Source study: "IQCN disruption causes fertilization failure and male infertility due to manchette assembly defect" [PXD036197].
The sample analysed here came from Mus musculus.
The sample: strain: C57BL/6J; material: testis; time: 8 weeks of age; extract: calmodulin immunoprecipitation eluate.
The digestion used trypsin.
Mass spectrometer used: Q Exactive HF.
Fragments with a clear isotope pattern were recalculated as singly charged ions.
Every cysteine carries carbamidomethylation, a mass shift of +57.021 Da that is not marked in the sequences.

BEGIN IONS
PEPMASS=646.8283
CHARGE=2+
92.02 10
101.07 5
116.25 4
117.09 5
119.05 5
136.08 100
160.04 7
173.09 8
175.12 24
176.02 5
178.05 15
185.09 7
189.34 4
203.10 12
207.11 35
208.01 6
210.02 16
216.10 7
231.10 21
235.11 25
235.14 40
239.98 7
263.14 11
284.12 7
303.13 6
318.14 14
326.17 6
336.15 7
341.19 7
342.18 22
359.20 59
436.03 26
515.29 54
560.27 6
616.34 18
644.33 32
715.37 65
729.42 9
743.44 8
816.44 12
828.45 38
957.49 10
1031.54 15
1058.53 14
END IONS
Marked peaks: y1 +R 175.12, y3 +PS 359.20, y5 +GV 515.29, y6 +E 644.33, y7 +A 715.37, y8 +L 828.45, y9 +E 957.49, b2 +YA 235.11, b3 +T 336.15, y3-H2O 341.19, y3-NH3 342.18, b3-H2O 318.14, b5-H2O 560.27, a2 207.11, internal AT 173.09, internal PS 185.09, internal TE-CO 203.10, internal TE 231.10, imm Y 136.08
Leading candidate: YATELAEGVPSR (99%)
Elemental formula: C56H89N15O20; Calculated monoisotopic mass: 1291.6408 Da; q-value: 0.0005; Protein: Immunoglobulin kappa variable 14-130 (Igkv14-130, A0A0G2JF45); Protein positions: 72-83; Taxon: Mus musculus; Termini: one end was not made by the enzyme